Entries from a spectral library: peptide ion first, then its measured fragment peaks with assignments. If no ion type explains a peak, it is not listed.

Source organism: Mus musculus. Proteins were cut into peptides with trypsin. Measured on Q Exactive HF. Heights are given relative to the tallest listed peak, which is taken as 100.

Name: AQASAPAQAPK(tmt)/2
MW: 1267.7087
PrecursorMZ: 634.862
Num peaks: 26
141.066 2 int AS-18
141.102 3 int AP-28
159.076 3 int AS
169.097 11 int AP
172.108 3 a2
183.077 20 b2-17
200.103 39 b2
212.103 8 int ASA-18
230.114 2 int ASA
230.170 25 intact tag
254.114 2 b3-17
271.140 10 b3
297.156 28 int PAQ
340.161 8 b4-18
341.145 3 b4-17
358.172 2 b4
368.192 3 int APAQ
376.276 27 y1
473.328 100 y2
526.357 2 y3-18
544.366 18 y3
654.415 2 y4-18
655.398 7 y4-17
672.423 4 y4
743.462 4 y5
840.514 16 y6
Confidence: 0.99

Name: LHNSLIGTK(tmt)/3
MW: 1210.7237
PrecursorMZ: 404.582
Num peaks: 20
223.155 17 a2
230.170 80 intact tag
251.150 100 b2
258.671 17 y3-18(2+)
315.166 6 int NSL
321.130 8 int HNS-18
339.141 12 int HNS
347.182 6 b3-18
365.193 27 b3
376.275 80 y1
424.230 6 a4
434.214 26 b4-18
452.225 32 b4
459.312 5 y2-18
477.323 23 y2
516.334 46 y3-18
534.345 66 y3
547.299 11 b5-18
565.309 6 b5
629.418 7 y4-18
Confidence: 0.99

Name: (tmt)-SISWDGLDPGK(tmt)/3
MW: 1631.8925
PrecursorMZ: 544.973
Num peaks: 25
143.118 15 int GL-28
159.092 19 imm(W)
171.113 14 int GL
185.092 11 int DP-28
213.087 3 int DP
230.170 90 intact tag
265.679 28 y3(2+)
286.140 4 int DGL
289.208 5 a1
317.202 37 b1
376.276 56 y1
402.292 12 a2
412.275 3 b2-18
430.286 35 b2
433.297 100 y2
489.323 5 a3
499.308 8 b3-18
517.319 54 b3
530.351 88 y3
645.378 3 y4
675.402 11 a4
685.386 3 b4-18
703.399 8 b4
818.425 37 b5
875.447 32 b6
Confidence: 0.99

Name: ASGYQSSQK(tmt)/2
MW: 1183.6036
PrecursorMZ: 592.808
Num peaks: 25
136.076 100 imm(Y)
141.066 6 b2-18
145.061 2 int SG
159.077 5 b2
193.097 38 int GY-28
198.087 34 b3-18
216.098 7 b3
221.092 8 int GY
230.170 54 intact tag
290.113 2 int SGY-18
292.129 5 int YQ
308.123 3 int SGY
349.151 2 int GYQ
351.166 13 a4
376.276 51 y1
379.162 2 b4
394.727 4 y5-18(2+)
486.324 2 y2-18
487.308 14 y2-17
504.334 16 y2
660.387 5 y4-18
678.398 45 y4
788.445 3 y5-18
789.431 12 y5-17
806.457 10 y5
Confidence: 0.99

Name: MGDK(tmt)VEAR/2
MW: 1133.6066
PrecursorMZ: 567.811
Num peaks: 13
158.093 17 y1-17
175.119 53 y1
229.129 5 y2-17
230.170 100 intact tag
246.156 43 y2
416.266 8 y5(2+)
530.313 4 int GDK(tmt)
629.380 2 int GDK(tmt)V
661.354 12 b4
732.428 6 a5
760.422 2 b5
861.469 4 a6
889.464 5 b6
Confidence: 0.98